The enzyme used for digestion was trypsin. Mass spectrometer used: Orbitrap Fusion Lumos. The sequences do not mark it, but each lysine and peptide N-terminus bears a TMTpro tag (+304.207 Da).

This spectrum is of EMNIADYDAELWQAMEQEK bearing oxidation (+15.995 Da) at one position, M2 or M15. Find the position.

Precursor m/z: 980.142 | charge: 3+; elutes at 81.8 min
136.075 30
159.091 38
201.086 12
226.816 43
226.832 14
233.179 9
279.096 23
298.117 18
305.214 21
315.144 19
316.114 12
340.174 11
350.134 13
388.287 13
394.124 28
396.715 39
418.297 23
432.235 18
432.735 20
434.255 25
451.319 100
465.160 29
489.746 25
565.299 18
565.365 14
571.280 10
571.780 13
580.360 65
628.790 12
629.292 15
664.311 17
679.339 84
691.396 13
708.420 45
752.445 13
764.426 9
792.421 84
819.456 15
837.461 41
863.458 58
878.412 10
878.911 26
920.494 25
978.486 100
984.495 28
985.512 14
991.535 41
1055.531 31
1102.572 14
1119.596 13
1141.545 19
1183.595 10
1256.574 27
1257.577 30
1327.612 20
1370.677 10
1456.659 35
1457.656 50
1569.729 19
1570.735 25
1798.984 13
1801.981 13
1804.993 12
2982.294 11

Assigned site M15: EMNIADYDAELWQAM[Oxidation]EQEK. Agreement with b3 at 679.339, b4 at 792.421 and b6 at 978.486 is found for M15 but not for M2.

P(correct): 0.99
Marked peaks: y1 (451.32), y2 (580.36), y3 (708.42), y4 (837.46), y5 (984.50), y6 (1055.53), y7 (1183.60), b1 (434.26), b2 (565.30), b3 (679.34), b4 (792.42), b5 (863.46), b6 (978.49), b7 (1141.55), b8 (1256.57), b9 (1327.61), b10 (1456.66), b11 (1569.73), y3-NH3 (691.40), y4-H2O (819.46), y5-CH4SO (920.49), y6-CH4SO (991.54), y7-CH4SO (1119.60), a4 (764.43), int AE (201.09), int DY (279.10), int WQ (315.14), int DAE (316.11), int ADY (350.13), int DYD (394.12), int ADYD (465.16), immonium Y (136.08), immonium W (159.09), intact tag (305.21), b8 13C (1257.58), b10 13C (1457.66), b11 13C (1570.74)